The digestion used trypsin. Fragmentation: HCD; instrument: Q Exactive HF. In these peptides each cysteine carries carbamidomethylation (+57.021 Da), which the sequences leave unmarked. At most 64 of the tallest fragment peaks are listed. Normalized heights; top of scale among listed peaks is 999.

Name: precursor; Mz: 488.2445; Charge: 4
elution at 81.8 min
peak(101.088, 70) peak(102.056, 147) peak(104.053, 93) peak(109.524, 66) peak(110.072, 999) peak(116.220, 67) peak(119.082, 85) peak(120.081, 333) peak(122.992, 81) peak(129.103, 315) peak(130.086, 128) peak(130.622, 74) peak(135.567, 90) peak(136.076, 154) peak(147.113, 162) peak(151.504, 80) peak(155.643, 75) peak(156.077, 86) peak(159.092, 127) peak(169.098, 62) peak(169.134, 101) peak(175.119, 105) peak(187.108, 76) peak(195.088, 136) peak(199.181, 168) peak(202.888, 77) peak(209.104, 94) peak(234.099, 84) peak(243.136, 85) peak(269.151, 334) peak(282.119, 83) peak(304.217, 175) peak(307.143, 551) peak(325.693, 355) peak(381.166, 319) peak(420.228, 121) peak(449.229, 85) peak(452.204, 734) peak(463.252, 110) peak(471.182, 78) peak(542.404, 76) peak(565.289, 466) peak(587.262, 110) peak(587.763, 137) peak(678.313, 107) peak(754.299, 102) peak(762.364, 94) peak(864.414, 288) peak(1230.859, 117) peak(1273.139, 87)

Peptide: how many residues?
The peptide is 17 residues long.

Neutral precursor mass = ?
1948.949 Da, i.e. (m/z − 1.00728) × 4.

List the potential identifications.
- GWHAIIVDGHSVEELCK - very strong, 99%

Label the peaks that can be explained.
102.06 imm(E), 110.07 imm(H), 129.10 y1-H2O, 130.09 y1-NH3, 147.11 y1, 159.09 imm(W), 169.10 int SV-H2O, 187.11 int SV, 195.09 int GH, 209.10 int HA, 243.14 int EL, 282.12 int GHS, 307.14 y2, 381.17 b3, 420.23 y3, 452.20 b4, 565.29 b5, 587.26 y10(2+), 587.76 y10(2+) isotope, 678.31 y5, 864.41 y7

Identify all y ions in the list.
y1, y2, y3, y5, y7 and y10.

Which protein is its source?
Transketolase (TKT, P29401), residues 210 to 226.

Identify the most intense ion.
The peak at m/z 110.072 comes from imm(H), that is, the immonium ion of histidine.

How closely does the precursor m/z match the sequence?
Calculated m/z: 488.2439; error: +1.2 ppm.